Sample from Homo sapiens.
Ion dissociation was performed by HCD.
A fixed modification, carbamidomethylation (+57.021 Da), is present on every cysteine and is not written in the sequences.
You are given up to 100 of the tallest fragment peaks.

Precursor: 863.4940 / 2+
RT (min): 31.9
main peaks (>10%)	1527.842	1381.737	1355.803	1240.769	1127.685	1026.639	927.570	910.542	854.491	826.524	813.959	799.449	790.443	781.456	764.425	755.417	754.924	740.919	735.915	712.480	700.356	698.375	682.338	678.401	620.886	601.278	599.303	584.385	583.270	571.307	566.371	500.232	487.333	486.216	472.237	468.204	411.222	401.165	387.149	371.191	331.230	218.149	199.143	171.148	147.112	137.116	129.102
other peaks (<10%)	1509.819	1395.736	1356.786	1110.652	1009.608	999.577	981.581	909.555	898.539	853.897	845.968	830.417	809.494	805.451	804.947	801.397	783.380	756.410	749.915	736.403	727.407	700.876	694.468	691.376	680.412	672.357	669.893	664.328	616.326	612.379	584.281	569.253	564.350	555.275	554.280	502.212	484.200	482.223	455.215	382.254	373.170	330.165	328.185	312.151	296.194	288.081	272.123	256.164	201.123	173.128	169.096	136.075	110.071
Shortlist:
1. VVGDDLTVTNPKRIAK (99%)
Mods: none
Molecular formula: C75H132N22O24
Calculated mass: 1724.9785 Da
Intensity explained: 74%
Bond coverage: 14 of 15
Protein's organism: Homo sapiens
Ions assigned:
ion	m/z
y1-H2O	129.102
y1	147.112
a2	171.148
b2	199.143
y2-NH3	201.123
y2	218.149
b3	256.164
int VGD	272.123
int GDD	288.081
int DLT	330.165
y3	331.230
b4	371.191
int PKR	382.254
int VGDD	387.149
int GDDL	401.165
b5-H2O	468.204
b5	486.216
y4	487.333
y10(2+)	564.350
int PKRIA	566.371
a6	571.307
b6	599.303
y11-NH3(2+)	612.379
y11(2+)	620.886
y12-NH3(2+)	669.893
y12(2+)	678.401
b7-H2O	682.338
b13(2+)	698.375
y6	712.480
y13-NH3(2+)	727.407
y13(2+)	735.915
b14(2+)	754.924
y14-H2O(2+)	755.417
y14(2+)	764.425
b15(2+)	790.443
y15-H2O(2+)	804.947
y15-NH3(2+)	805.451
y7-NH3	809.494
y15(2+)	813.959
y7	826.524
precursor-H2O(2+)	854.491
y8-H2O	909.555
y8-NH3	910.542
y8	927.570
y9-NH3	1009.608
y9	1026.639
y10-NH3	1110.652
y10	1127.685
y11	1240.769
y12	1355.803
y14-H2O	1509.819
y14	1527.842